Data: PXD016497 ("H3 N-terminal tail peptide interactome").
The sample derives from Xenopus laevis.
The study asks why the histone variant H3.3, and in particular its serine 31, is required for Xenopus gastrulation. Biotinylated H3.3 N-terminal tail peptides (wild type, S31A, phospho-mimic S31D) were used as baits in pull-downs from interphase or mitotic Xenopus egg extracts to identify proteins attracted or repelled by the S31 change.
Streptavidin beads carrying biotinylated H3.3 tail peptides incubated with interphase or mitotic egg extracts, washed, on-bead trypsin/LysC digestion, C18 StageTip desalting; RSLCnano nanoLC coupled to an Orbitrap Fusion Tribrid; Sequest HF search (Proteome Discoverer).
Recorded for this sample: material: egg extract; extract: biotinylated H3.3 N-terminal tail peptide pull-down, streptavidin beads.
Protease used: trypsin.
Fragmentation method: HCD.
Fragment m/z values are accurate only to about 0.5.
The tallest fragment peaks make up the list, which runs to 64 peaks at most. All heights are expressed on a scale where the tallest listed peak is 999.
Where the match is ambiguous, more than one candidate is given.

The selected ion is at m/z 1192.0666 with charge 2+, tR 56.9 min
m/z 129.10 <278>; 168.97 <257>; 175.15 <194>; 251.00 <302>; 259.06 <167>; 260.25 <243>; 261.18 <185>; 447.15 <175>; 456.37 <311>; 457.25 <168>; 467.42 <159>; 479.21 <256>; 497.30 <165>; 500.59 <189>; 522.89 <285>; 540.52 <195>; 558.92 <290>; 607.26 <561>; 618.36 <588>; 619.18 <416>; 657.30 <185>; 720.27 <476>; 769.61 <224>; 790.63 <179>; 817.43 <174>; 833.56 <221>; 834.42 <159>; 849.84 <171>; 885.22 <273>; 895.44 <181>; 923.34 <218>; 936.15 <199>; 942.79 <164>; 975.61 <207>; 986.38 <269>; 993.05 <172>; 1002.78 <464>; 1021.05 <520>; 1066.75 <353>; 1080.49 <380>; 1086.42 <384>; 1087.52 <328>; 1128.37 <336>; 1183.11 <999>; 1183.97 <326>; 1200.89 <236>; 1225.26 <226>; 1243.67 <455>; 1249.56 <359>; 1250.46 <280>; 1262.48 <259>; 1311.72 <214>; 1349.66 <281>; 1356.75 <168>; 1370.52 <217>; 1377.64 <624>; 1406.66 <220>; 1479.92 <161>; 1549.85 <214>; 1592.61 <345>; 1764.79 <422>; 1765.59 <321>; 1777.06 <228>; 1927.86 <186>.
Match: IARDMQYTTYYADGDYPVIK
Confidence: good, 90%
PTMs: none
Error: -0.7 ppm
Share of listed intensity explained: 21%
Observed mass: 2382.119 Da
Stretches of unproven order: I1-T9, A12-D13, G14-D15, Y16-V18, I19-K20
Marked peaks: 260.25 is y_2, 1080.49 is b_9, 1243.67 is b_10, 1406.66 is b_11, 1592.61 is b_13, 1764.79 is b_15, 129.10 is y_1-H2O, 456.37 is y_4 or b_4, 1927.86 is b_16 or y_16, 1183.11 is p-H2O²⁺